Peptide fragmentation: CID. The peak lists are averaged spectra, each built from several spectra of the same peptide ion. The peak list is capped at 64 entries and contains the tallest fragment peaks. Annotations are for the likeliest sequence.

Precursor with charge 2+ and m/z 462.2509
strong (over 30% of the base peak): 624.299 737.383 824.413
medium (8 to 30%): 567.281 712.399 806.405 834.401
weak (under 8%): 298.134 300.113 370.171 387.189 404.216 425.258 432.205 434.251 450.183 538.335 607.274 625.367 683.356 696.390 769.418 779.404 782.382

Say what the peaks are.
387.189 is y3-NH3+ | 404.216 is y3+ | 567.281 is y4+ | 607.274 is y5-NH3+ | 624.299 is y5+ | 737.383 is y6+ | 806.405 is y7-H2O+ | 824.413 is y7+

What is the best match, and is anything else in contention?
VSIGYQTR, probability 0.99